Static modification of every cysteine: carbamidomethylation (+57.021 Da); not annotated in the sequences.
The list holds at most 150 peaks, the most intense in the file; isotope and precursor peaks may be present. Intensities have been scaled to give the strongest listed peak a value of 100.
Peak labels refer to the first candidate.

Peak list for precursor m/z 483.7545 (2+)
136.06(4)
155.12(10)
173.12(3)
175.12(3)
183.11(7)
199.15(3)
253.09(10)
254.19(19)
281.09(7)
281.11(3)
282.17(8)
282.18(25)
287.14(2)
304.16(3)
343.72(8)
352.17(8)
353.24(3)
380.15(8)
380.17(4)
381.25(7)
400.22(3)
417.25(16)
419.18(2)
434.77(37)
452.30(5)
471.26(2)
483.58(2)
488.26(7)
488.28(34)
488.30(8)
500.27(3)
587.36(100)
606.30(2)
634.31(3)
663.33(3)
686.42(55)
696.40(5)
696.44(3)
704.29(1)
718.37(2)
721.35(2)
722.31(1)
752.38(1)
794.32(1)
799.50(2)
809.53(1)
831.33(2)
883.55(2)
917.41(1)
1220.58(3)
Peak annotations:
175.12  y1
304.16  y2
417.25  y3
488.28  y4
587.36  y5
686.42  y6
343.72  y6^2+
799.50  y7
281.09  b2
380.15  b3
287.14  y2-NH3
400.22  y3-NH3
471.26  y4-NH3
183.11  b2-H3PO4
282.18  b3-H3PO4
381.25  b4-H3PO4
253.09  a2
352.17  a3
434.77  p-H3PO4^2+
199.15  VV internal
Proposed peptide: S(+79.97)IVVAIER
Conf.: 0.99
PTMs: phosphorylation on S1 | Formula: C39H72N11O15P | Calculated monoisotopic mass: 965.4947 Da | Precursor error: -0.3 ppm | Intensity explained: 75% | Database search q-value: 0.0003 | Source protein: Small ribosomal subunit protein uS17 (rpsQ, P0AG65) | Position in protein: 20-27 | Measured neutral mass: 965.494 Da | Residues the ladder does not order: none

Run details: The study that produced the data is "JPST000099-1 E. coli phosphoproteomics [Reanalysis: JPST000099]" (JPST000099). The sample originates from Escherichia coli. Sample conditions: extract: phosphopeptide enrichment. The proteins underwent trypsin digestion. Acquired on TripleTOF 5600.